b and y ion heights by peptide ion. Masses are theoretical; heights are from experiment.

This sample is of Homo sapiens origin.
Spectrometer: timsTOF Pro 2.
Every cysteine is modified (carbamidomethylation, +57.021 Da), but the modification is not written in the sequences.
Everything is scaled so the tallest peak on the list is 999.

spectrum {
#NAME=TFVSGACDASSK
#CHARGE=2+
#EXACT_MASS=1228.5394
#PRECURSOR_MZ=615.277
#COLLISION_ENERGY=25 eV
249.12 : 562 (b2), 348.19 : 333 (b3), 435.22 : 504 (b4), 492.25 : 387 (b5), 507.24 : 279 (y5), 563.28 : 858 (b6), 667.27 : 554 (y6), 738.31 : 433 (y7),
795.33 : 450 (y8), 882.36 : 999 (y9), 909.38 : 283 (b9), 981.43 : 475 (y10)
}

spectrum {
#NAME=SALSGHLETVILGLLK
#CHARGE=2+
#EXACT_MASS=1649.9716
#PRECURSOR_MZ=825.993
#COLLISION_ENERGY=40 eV
373.28 : 519 (y3), 430.30 : 839 (y4), 543.39 : 512 (y5), 553.27 : 999 (b6), 656.47 : 967 (y6), 666.36 : 256 (b7), 755.54 : 96 (y7), 795.40 : 623 (b8),
856.59 : 72 (y8), 896.45 : 152 (b9), 985.63 : 647 (y9), 995.52 : 679 (b10), 1098.71 : 623 (y10), 1108.60 : 320 (b11), 1221.68 : 352 (b12), 1235.77 : 88 (y11)
}

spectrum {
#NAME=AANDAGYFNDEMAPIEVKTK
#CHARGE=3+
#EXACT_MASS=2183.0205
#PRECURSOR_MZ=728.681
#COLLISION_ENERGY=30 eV
257.12 : 605 (b3), 372.15 : 741 (b4), 376.26 : 531 (y3), 407.76 : 794 (y7 2+), 663.27 : 704 (b7), 687.85 : 226 (y12 2+), 761.38 : 941 (y13 2+), 810.34 : 673 (b8),
814.50 : 447 (y7), 842.92 : 999 (y14 2+), 871.43 : 263 (y15 2+), 885.54 : 610 (y8), 906.95 : 573 (y16 2+), 964.46 : 515 (y17 2+), 1021.48 : 473 (y18 2+), 1039.41 : 510 (b10),
1260.65 : 195 (y11), 1374.69 : 79 (y12)
}

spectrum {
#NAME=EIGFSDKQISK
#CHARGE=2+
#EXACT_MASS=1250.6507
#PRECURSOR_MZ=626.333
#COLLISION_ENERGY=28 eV
234.14 : 867 (y2), 447.22 : 330 (b4), 534.26 : 436 (b5), 649.28 : 286 (b6), 718.41 : 392 (y6), 805.44 : 999 (y7), 905.44 : 533 (b8), 952.51 : 471 (y8),
1009.53 : 471 (y9), 1018.52 : 642 (b9), 1105.55 : 444 (b10)
}

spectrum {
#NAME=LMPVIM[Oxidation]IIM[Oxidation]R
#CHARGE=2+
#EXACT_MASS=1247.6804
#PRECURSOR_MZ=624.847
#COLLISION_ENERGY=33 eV
435.24 : 542 (y3), 548.32 : 691 (y4), 695.36 : 553 (y5), 701.37 : 999 (b6), 808.44 : 510 (y6), 907.51 : 638 (y7), 1004.56 : 595 (y8)
}

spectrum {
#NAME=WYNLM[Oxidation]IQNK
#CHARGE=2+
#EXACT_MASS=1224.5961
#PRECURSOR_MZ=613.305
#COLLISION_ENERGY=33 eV
261.16 : 949 (y2), 502.30 : 687 (y4), 577.28 : 602 (b4), 649.33 : 999 (y5), 724.31 : 347 (b5), 762.42 : 369 (y6), 876.46 : 149 (y7), 1039.52 : 319 (y8)
}

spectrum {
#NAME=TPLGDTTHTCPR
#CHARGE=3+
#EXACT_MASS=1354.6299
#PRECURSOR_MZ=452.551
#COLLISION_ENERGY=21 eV
312.19 : 197 (b3), 335.66 : 228 (y5 2+), 412.20 : 261 (b8 2+), 432.20 : 175 (y3), 436.71 : 444 (y7 2+), 484.24 : 184 (b5), 494.22 : 228 (y8 2+), 522.73 : 594 (y9 2+),
533.25 : 386 (y4), 542.74 : 254 (b10 2+), 579.27 : 999 (y10 2+), 585.29 : 128 (b6), 627.80 : 475 (y11 2+), 670.31 : 222 (y5), 686.34 : 130 (b7), 771.36 : 192 (y6),
823.39 : 130 (b8), 872.40 : 124 (y7), 987.43 : 81 (y8), 1044.45 : 235 (y9)
}

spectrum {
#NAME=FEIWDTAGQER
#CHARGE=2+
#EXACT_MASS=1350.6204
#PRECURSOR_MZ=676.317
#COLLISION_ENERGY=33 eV
277.12 : 937 (b2), 304.16 : 968 (y2), 390.20 : 666 (b3), 432.22 : 656 (y3), 489.24 : 926 (y4), 560.28 : 666 (y5), 576.28 : 759 (b4), 661.33 : 770 (y6),
776.35 : 812 (y7), 962.43 : 999 (y8), 1075.52 : 416 (y9), 1204.56 : 395 (y10)
}

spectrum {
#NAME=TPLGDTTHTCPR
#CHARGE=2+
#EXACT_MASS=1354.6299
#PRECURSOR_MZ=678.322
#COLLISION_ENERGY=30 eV
272.17 : 913 (y2), 369.21 : 999 (b4), 432.20 : 719 (y3), 484.24 : 579 (b5), 533.25 : 899 (y4), 585.29 : 573 (b6), 670.31 : 593 (y5), 686.34 : 759 (b7),
771.36 : 639 (y6), 872.40 : 466 (y7), 987.43 : 753 (y8), 1044.45 : 606 (y9), 1157.54 : 646 (y10), 1181.53 : 206 (b11)
}

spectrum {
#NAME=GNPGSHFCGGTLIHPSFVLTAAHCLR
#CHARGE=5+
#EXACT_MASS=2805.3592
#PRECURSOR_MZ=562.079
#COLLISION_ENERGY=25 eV
471.25 : 869 (y8 2+), 585.29 : 469 (y4), 656.33 : 593 (y5), 686.36 : 999 (y12 2+), 727.37 : 948 (y6), 754.89 : 672 (y13 2+), 828.41 : 621 (y7), 867.98 : 982 (y15 2+)
}

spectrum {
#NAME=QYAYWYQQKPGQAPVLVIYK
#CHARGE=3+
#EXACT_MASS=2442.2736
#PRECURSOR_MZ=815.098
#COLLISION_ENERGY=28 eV
363.17 : 678 (b3), 592.86 : 612 (y11 2+), 635.41 : 375 (y5), 720.93 : 413 (y13 2+), 784.96 : 295 (y14 2+), 806.88 : 528 (b13 2+), 831.53 : 321 (y7), 866.49 : 999 (y15 2+),
959.53 : 536 (y16 2+), 1041.06 : 739 (y17 2+), 1149.09 : 662 (b19 2+), 1158.11 : 379 (y19 2+), 1184.70 : 360 (y11)
}

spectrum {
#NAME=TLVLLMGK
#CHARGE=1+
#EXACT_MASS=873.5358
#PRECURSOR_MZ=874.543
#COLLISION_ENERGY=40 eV
215.14 : 881 (b2), 314.21 : 881 (b3), 427.29 : 752 (b4), 448.26 : 799 (y4), 540.38 : 928 (b5), 561.34 : 999 (y5), 660.41 : 752 (y6), 728.44 : 588 (b7)
}